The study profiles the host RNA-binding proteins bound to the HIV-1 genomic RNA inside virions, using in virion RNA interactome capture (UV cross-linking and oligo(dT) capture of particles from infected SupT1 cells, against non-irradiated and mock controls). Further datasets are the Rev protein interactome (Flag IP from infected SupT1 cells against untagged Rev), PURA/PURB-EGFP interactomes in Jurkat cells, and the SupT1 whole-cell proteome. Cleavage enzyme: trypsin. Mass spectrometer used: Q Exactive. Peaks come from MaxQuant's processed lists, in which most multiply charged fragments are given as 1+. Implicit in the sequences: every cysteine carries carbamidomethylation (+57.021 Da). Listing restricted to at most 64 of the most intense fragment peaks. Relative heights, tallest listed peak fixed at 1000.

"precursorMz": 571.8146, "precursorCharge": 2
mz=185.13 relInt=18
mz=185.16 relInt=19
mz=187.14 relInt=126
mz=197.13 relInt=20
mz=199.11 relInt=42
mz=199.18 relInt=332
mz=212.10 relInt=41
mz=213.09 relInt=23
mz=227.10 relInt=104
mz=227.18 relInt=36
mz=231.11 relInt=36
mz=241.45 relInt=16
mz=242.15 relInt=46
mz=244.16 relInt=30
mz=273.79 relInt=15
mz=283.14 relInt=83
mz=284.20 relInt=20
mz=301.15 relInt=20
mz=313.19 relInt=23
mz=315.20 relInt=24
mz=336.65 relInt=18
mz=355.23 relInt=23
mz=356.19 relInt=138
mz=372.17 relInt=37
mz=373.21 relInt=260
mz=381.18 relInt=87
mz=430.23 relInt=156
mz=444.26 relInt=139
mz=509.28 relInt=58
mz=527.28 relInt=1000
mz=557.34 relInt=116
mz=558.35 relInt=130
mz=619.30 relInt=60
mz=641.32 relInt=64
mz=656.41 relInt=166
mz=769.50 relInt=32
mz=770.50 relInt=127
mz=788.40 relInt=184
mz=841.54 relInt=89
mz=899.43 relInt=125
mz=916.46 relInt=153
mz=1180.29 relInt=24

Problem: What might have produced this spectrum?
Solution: IIQFNPGPEK 0.99

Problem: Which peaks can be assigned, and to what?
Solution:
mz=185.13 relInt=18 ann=?
mz=185.16 relInt=19 ann=?
mz=187.14 relInt=126 ann=?
mz=197.13 relInt=20 ann=?
mz=199.11 relInt=42 ann=PE-CO internal
mz=199.18 relInt=332 ann=a2
mz=212.10 relInt=41 ann=NP internal
mz=213.09 relInt=23 ann=?
mz=227.10 relInt=104 ann=PE internal
mz=227.18 relInt=36 ann=b2
mz=231.11 relInt=36 ann=?
mz=241.45 relInt=16 ann=?
mz=242.15 relInt=46 ann=IQ internal
mz=244.16 relInt=30 ann=?
mz=273.79 relInt=15 ann=?
mz=283.14 relInt=83 ann=?
mz=284.20 relInt=20 ann=?
mz=301.15 relInt=20 ann=?
mz=313.19 relInt=23 ann=?
mz=315.20 relInt=24 ann=?
mz=336.65 relInt=18 ann=?
mz=355.23 relInt=23 ann=b3
mz=356.19 relInt=138 ann=?
mz=372.17 relInt=37 ann=?
mz=373.21 relInt=260 ann=y3
mz=381.18 relInt=87 ann=PGPE internal
mz=430.23 relInt=156 ann=y4
mz=444.26 relInt=139 ann=?
mz=509.28 relInt=58 ann=y5-H2O
mz=527.28 relInt=1000 ann=y5
mz=557.34 relInt=116 ann=?
mz=558.35 relInt=130 ann=?
mz=619.30 relInt=60 ann=?
mz=641.32 relInt=64 ann=y6
mz=656.41 relInt=166 ann=?
mz=769.50 relInt=32 ann=?
mz=770.50 relInt=127 ann=?
mz=788.40 relInt=184 ann=y7
mz=841.54 relInt=89 ann=?
mz=899.43 relInt=125 ann=y8-NH3
mz=916.46 relInt=153 ann=y8
mz=1180.29 relInt=24 ann=?

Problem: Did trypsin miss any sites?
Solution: The peptide contains none.

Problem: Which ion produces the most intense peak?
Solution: The peak at m/z 527.28 comes from y5, that is, the last 5 residues (PGPEK), charge 1+.

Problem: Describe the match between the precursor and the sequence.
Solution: That is an error of +1.3 ppm, since the calculated m/z is 571.8139.

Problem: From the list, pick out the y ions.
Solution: y3, y4, y5, y6, y7 and y8.